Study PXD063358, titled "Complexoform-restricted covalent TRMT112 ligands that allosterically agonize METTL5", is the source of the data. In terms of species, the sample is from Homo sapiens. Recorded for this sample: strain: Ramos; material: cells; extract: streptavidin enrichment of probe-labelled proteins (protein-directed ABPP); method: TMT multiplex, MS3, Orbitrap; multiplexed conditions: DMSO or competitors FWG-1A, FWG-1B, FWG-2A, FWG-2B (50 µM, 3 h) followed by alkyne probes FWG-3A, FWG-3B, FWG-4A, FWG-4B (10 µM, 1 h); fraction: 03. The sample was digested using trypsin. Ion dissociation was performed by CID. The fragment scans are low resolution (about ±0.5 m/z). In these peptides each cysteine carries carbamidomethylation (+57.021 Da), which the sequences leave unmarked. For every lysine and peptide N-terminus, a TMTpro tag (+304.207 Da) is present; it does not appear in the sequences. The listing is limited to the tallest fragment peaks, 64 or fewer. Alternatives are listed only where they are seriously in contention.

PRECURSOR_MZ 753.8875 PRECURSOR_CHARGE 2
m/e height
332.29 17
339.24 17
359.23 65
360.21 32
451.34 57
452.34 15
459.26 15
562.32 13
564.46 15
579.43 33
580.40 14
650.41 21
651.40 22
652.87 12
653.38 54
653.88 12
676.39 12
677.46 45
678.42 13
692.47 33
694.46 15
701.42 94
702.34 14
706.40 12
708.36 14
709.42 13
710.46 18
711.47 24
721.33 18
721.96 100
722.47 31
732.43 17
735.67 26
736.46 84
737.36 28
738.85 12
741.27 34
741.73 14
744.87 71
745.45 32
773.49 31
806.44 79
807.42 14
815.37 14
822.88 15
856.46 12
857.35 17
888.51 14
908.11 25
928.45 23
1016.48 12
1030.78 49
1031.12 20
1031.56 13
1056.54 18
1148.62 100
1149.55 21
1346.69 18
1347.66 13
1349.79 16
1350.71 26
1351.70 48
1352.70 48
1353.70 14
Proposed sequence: GESLDNLDSPR
Chance of being right: 85%
Lower-ranked matches: none of these, 15%
Calculated mass: 1505.7646 Da | Share of listed intensity explained: 25% | Bonds covered: 3 of 10 | Protein: LIM domain only protein 7 (LMO7, Q8WWI1) | Species: Homo sapiens | Measured neutral mass: 1505.760 Da | Stretches of unproven order: G1-E2, S3-D5, N6-D8, S9-R11
Peak assignments: 1148.62 is b8; 701.42 is y6; 806.44 is b5; 744.87 is precursor-18^2; 359.23 is y3; 1149.55 is b8 isotope; 702.34 is y6 isotope; 807.42 is b5 isotope; 1016.48 is y9